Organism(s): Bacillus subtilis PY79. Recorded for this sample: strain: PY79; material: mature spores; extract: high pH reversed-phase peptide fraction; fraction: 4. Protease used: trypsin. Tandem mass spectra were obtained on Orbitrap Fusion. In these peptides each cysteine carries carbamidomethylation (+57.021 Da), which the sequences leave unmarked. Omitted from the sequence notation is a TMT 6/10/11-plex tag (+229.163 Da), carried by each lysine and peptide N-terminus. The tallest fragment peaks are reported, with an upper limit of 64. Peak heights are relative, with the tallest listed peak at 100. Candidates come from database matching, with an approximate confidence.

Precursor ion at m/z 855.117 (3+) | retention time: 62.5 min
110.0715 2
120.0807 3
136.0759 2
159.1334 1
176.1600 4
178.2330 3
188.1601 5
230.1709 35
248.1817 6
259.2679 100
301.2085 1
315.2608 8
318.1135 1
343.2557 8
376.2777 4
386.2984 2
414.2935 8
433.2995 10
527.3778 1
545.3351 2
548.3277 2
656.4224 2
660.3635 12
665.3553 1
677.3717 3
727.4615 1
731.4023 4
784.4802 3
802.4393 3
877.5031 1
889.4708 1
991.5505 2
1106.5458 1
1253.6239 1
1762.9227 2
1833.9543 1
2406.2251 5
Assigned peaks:
376.2777 → y1 +K
433.2995 → y2 +G
548.3277 → y3 +D
677.3717 → y4 +E
343.2557 → b1 +L
414.2935 → b2 +A
545.3351 → b3 +M
660.3635 → b4 +D
731.4023 → b5 +A
802.4393 → b6 +A
889.4708 → b7 +S
315.2608 → a1
386.2984 → a2
318.1135 → int(AMD)
120.0807 → Imm-F
136.0759 → Imm-Y
230.1709 → whole tag
Shortlist: {"LAMDAASSEFYNKEDGK": "very high"}
Mods: only the fixed ones
Theoretical neutral mass: 2562.3244 Da
Cleavages seen: 11 of 16
Organism: Bacillus subtilis
Observed mass: 2562.329 Da
Order not fixed by the main ion series: S8-K13